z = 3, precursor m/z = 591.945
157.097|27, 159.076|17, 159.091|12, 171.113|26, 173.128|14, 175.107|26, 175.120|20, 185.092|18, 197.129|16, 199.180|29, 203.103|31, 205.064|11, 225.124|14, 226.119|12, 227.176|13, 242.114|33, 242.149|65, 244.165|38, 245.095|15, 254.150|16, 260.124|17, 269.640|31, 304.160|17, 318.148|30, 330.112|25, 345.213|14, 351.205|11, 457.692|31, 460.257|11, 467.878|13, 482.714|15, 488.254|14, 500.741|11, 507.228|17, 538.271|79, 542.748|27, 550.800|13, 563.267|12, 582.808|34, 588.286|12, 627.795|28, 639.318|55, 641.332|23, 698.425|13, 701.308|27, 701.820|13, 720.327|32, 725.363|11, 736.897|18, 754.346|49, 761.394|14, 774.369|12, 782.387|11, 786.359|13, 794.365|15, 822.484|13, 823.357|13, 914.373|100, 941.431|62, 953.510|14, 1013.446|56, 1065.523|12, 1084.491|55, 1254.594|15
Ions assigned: {"159.076": "TG internal", "171.113": "GL internal", "175.107": "a2", "175.120": "y1", "185.092": "b2-H2O", "203.103": "b2", "205.064": "M(ox)G internal", "242.114": "b3-H2O", "242.149": "GLA internal", "260.124": "b3", "269.640": "y4^2", "304.160": "y2", "318.148": "GLM(ox) internal", "457.692": "y7^2", "507.228": "y8^2", "538.271": "y4", "542.748": "y9^2", "627.795": "y11^2", "639.318": "y5", "701.308": "y12^2", "754.346": "y6", "761.394": "b8", "786.359": "y14^2", "914.373": "y7", "1013.446": "y8", "1084.491": "y9", "1254.594": "y11"}
Peptide: TTGLM(ox)GLAVC(cam)DTPHER (confidence 0.99)
Mods: oxidation on M5 and carbamidomethylation on C10 | Chemical formula: C72H120N22O26S2 | Calculated monoisotopic mass: 1772.8186 Da | Bond coverage: 12 of 15 | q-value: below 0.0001 | Protein: NADH dehydrogenase [ubiquinone] 1 alpha subcomplex subunit 5 (Ndufa5, A0A8C2LLA0) | Taxon: Cricetulus griseus | Neutral mass: 1772.813 Da | Order taken from the database: G6-L7, P13-H14

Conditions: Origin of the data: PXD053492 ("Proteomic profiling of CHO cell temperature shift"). The sample was sourced from Cricetulus griseus. Sample conditions: strain: CHO-K1 (monoclonal antibody producing); material: cells; medium: SFM-II; treatment: temperature shift to 31 °C. The digest was prepared with trypsin. Tandem mass spectra were obtained on Orbitrap Eclipse by means of HCD fragmentation.